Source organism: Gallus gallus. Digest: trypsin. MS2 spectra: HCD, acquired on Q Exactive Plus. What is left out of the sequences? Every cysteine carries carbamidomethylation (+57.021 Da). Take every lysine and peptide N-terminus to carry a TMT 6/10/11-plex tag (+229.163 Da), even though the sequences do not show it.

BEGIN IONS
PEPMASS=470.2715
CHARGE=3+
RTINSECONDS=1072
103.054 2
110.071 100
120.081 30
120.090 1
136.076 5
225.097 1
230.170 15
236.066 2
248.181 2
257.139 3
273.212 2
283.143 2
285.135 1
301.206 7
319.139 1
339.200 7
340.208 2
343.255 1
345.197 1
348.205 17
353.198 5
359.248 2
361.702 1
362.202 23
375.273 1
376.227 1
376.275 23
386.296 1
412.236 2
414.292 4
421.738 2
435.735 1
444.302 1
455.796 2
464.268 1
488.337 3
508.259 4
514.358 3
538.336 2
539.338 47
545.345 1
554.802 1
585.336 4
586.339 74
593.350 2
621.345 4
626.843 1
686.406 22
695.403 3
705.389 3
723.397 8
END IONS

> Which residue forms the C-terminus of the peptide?
K, that is, lysine.

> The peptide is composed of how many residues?
8 amino acid residues.

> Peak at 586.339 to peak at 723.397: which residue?
The gap equals 137.058 and corresponds to histidine (H), which has a residue mass of 137.059.

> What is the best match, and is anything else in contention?
AIGDHFYK 99%

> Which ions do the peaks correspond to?
mz,ion
110.071,immonium H
120.081,immonium F
136.076,immonium Y
230.170,tag ion
257.139,int. HF-CO
273.212,a1
285.135,int. HF
301.206,b1
353.198,b5-H2O^2
359.248,y1-NH3
362.202,b5^2
376.275,y1
386.296,a2
412.236,y4^2
414.292,b2
435.735,b6^2
464.268,parent-H2O^3
508.259,b7-H2O^2
539.338,y2
554.802,y7^2
586.339,b4
686.406,y3
695.403,a5
705.389,b5-H2O
723.397,b5

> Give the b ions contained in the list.
b1, b2, b4, b5 and b6.

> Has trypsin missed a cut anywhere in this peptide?
No, none.

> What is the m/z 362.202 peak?
The peak at m/z 362.202 is the ion b5^2, which here means the first 5 residues (AIGDH), charge 2+.